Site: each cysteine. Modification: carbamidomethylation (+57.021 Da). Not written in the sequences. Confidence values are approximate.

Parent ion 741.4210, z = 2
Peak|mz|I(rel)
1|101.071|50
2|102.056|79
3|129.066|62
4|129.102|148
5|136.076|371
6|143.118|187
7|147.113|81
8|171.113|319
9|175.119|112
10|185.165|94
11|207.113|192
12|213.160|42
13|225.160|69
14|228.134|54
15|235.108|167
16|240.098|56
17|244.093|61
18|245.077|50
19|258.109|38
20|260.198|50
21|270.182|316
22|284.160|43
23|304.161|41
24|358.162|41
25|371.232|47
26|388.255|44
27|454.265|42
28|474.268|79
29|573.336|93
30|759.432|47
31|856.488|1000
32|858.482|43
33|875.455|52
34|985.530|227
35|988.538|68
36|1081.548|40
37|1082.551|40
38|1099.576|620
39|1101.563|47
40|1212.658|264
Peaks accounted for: imm E at 102.056; a2 at 143.118; b2 at 171.113; y1 at 175.119; int IV-CO at 185.165; int IV at 213.160; int IN at 228.134; int NE at 244.093; b3 at 270.182; int PSV at 284.160; y2 at 304.161; int PSVVA at 454.265; y4 at 474.268; y5 at 573.336; y7 at 759.432; y8 at 856.488; y9 at 985.530; y10-NH3 at 1082.551; y10 at 1099.576; y11 at 1212.658
Candidates, best first:
1. GIVINEPSVVAVER	0.99
Formula: C65H112N18O21 | Mass error: +1.7 ppm | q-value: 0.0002 | Precursor neutral mass: 1480.827 Da | Order not fixed by the main ion series: G1-I2, S8-V9, A11-V12

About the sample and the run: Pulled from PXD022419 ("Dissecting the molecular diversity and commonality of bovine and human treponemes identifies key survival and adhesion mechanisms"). Recorded for this sample: organism: Treponema pedis; material: cell pellet. The protease used was trypsin. Data acquired on Q Exactive.